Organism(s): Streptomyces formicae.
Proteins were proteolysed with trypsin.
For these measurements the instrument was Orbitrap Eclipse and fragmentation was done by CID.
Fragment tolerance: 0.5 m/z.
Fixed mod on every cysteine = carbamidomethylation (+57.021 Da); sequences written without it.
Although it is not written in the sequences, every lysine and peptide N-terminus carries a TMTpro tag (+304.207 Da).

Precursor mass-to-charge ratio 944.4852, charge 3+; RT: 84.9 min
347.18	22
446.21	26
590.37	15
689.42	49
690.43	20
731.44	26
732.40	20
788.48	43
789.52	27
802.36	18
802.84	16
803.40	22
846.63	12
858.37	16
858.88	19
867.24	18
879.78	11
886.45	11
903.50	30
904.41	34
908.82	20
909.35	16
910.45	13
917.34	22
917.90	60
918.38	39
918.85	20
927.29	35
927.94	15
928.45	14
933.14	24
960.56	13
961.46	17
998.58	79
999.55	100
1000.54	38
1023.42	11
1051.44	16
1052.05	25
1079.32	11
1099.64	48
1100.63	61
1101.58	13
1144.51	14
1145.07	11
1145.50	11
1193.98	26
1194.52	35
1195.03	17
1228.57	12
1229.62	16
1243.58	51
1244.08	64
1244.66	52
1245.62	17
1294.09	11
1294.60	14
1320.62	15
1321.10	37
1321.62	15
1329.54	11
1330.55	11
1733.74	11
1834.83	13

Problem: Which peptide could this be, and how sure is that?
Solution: DVAVVDGPWGSDTETPAVDAVVTAR 99%

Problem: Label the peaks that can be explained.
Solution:
m/z 998.58: y10
m/z 917.90: b15 2+
m/z 1243.58: b9 or b22 2+
m/z 689.42: b4
m/z 1099.64: y11
m/z 788.48: b5
m/z 903.50: b6
m/z 789.52: b5 13C
m/z 731.44: y7
m/z 1193.98: b21 2+
m/z 446.21: y4
m/z 347.18: y3
m/z 690.43: b4 13C
m/z 802.36: b13 2+
m/z 867.24: b14 2+
m/z 1051.44: b18 2+
m/z 927.94: y18-NH3 2+ or y18-H2O 2+
m/z 590.37: b3
m/z 1144.51: b20 2+
m/z 960.56: b7
m/z 1228.57: y12
m/z 1294.09: b23 2+
m/z 1329.54: b24 2+ or y13

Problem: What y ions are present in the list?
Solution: y3, y4, y7, y10, y11 and y12.

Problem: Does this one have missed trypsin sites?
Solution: It has none.

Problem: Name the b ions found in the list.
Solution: b3, b4, b5, b6, b7, b13, b14, b15, b18, b20, b21 and b23.

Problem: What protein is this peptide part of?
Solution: Purine nucleoside phosphorylase (KY5_2061c, A0A291Q5T4), residues 71 to 95.